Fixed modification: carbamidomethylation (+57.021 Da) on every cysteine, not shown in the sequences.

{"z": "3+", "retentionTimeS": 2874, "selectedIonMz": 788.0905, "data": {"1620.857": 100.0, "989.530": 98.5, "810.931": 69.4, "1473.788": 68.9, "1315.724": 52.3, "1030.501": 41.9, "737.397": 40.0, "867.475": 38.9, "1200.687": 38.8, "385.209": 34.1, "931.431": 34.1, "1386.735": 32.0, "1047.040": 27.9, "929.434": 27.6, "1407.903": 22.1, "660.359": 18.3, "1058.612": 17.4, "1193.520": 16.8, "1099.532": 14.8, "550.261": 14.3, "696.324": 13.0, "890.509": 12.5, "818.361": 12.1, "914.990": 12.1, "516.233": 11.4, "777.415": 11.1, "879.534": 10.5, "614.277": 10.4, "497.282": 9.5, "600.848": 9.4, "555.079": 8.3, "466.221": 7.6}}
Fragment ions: 1620.86 is y15+, 989.53 is y18++, 810.93 is y15++, 1473.79 is y14+, 1315.72 is y12+, 737.40 is y14++, 867.48 is y16++, 1200.69 is y11+, 385.21 is b4+, 1047.04 is y19++, 1058.61 is y9+, 600.85 is y11++
Candidates, best first: {"VGIDPFLFSADAAEELKEVIAK": 0.90}
Monoisotopic mass: 2361.2468 Da | Error: +1.2 ppm | Precursor neutral mass: 2361.250 Da

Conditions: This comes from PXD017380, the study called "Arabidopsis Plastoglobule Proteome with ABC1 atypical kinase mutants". The analysed material came from Arabidopsis thaliana. The sample: strain: Col-0; time: 2.5 weeks growth; medium: soil, 16 hour photoperiod. The enzyme used for digestion was trypsin. The mass spectrometer used for acquisition was Q Exactive.